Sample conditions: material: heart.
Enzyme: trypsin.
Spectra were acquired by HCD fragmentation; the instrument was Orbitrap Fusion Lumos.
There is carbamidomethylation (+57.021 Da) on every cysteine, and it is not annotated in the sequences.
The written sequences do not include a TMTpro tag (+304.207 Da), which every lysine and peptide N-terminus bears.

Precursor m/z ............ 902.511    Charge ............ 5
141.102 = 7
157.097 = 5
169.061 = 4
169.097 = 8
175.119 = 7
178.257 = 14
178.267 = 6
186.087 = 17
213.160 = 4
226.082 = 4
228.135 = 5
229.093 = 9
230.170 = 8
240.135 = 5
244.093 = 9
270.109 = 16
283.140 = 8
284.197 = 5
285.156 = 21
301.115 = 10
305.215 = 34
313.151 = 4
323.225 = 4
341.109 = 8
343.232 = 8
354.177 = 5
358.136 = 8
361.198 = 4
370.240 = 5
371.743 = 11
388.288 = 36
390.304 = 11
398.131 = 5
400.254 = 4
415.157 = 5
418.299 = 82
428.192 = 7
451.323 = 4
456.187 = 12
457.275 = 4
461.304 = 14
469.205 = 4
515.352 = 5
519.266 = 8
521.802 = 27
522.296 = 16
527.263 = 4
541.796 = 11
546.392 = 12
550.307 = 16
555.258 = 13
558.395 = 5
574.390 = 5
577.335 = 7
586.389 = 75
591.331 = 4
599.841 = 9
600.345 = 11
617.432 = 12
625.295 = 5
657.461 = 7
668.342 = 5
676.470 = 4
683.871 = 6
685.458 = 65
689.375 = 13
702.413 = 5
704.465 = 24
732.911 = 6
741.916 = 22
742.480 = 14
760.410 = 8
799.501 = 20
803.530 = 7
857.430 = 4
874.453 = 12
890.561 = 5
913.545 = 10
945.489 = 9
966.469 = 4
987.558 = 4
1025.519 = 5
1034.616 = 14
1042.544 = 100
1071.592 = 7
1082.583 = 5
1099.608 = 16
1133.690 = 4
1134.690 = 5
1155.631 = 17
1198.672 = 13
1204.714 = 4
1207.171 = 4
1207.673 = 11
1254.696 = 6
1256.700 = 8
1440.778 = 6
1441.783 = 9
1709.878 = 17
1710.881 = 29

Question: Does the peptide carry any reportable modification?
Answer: No, nothing to report.

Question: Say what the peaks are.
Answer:
- 175.12: y1 +R
- 361.20: y2 +W
- 519.27: y4 +GT
- 689.38: y6 +GL
- 760.41: y7 +A
- 874.45: y8 +N
- 945.49: y9 +A
- 1042.54: y10 +P
- 1155.63: y11 +I
- 1254.70: y12 +V
- 1440.78: y13 +W
- 1709.88: y16 +PGD
- 1071.59: y17++ +K
- 1207.17: y20++ +SAL
- 1256.70: y21++ +V
- 418.30: b1 +L
- 515.35: b2 +P
- 586.39: b3 +A
- 685.46: b4 +V
- 742.48: b5 +G
- 799.50: b6 +G
- 913.55: b7 +N
- 1099.61: b9 +EG
- 1198.67: b10 +V
- 857.43: y8-NH3
- 1025.52: y10-NH3
- 1082.58: b9-NH3
- 390.30: a1
- 558.40: a3
- 657.46: a4
- 141.10: internal PA-CO
- 157.10: internal VG
- 169.10: internal PA
- 186.09: internal GQ
- 213.16: internal VI
- 226.08: internal NE-H2O
- 228.14: internal QV
- 229.09: internal GGN
- 244.09: internal NE
- 270.11: internal PGD
- 283.14: internal PAN
- 284.20: internal VIA
- 285.16: internal VGQ
- 301.12: internal GNE
- 354.18: internal PANA
- 358.14: internal GGNE
- 456.19: internal PGDW
- 546.39: internal LK
- 555.26: internal PGDWV
- 617.43: internal ALK
- 668.34: internal PGDWVI
- 702.41: internal KPGD
- 704.47: internal SALK
- 305.22: cleaved tag
- 1441.78: y13 isotope
- 1710.88: y16 isotope

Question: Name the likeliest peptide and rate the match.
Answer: LPAVGGNEGVGQVIAVGSSVSALKPGDWVIPANAGLGTWR (confidence 90%)

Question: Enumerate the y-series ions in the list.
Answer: y1, y2, y4, y6, y7, y8, y9, y10, y11, y12, y13, y16, y17, y20 and y21.

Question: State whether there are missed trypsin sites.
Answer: Zero.